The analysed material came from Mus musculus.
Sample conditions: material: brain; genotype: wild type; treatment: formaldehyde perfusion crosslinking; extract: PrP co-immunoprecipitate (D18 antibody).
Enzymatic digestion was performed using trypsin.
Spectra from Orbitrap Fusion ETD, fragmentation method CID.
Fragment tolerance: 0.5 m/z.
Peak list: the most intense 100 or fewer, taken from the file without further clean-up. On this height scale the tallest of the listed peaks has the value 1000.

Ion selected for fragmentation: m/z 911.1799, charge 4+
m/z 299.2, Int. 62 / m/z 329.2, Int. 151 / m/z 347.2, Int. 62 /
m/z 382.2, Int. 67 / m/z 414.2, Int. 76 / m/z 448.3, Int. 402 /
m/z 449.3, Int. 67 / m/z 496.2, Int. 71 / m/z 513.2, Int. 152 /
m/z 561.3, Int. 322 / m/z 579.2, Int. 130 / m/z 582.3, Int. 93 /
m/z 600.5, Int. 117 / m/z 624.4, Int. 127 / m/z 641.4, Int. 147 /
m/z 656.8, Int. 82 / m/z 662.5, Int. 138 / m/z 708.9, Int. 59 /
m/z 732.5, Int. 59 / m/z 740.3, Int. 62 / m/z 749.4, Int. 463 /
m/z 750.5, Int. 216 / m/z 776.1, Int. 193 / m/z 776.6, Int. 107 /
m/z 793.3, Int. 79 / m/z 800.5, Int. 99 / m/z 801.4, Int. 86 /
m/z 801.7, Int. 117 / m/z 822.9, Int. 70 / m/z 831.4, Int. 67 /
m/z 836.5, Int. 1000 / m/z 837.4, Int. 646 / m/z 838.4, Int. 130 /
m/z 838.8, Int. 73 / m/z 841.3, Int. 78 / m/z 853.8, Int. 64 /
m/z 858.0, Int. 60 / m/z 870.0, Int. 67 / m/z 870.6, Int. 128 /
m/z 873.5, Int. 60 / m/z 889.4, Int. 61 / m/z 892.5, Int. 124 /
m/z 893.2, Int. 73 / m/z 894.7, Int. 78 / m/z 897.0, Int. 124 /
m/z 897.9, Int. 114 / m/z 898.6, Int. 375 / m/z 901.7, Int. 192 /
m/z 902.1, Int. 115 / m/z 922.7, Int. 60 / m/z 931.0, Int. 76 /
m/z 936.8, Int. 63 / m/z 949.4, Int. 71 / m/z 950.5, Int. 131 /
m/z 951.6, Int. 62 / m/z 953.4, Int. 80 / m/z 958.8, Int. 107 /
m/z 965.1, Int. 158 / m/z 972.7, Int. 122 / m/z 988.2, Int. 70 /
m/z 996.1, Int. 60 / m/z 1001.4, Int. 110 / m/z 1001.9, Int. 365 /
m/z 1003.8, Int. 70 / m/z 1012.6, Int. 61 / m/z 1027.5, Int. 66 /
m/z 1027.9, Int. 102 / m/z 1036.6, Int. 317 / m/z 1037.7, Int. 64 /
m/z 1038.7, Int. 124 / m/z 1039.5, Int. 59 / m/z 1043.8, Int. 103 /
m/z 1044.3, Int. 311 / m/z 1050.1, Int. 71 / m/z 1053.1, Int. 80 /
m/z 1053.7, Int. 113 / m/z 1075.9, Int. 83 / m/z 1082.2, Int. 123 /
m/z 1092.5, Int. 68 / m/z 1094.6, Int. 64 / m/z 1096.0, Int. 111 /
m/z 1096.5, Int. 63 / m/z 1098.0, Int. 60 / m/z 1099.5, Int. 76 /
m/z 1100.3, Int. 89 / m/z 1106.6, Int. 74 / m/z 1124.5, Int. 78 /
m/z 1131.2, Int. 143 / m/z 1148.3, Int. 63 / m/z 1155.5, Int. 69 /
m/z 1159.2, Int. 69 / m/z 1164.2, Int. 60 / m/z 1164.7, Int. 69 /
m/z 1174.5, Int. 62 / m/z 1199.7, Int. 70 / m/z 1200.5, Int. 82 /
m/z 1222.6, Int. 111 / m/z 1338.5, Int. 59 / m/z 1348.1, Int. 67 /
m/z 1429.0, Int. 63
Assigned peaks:
347.2: y(3)
448.3: y(4)
561.3: y(5)
662.5: y(6)
749.4: y(7)
836.5: y(8)
1036.6: y(10)
1199.7: y(11)
600.5: y(11)^2
870.6: y(16)^2
1200.5: y(22)^2
800.5: y(22)^3
1001.4: y(28)^3
1043.8: y(29)^3
513.2: b(5)
641.4: b(6)
382.2: b(4)-H2O
496.2: b(5)-NH3
1096.5: b(11)-H2O
329.2: b(3) or y(3)-H2O
449.3: y(4) iso1
750.5: y(7) iso1
837.4: y(8) iso1
1037.7: y(10) iso1
Interpretation: VDNALQSGNSQESVTEQDSKDSTYSLSSTLTLSK, carrying a sodium ion in place of a proton (+21.982 Da) at an undetermined site
P(correct): 40%
Precursor neutral mass: 3640.690 Da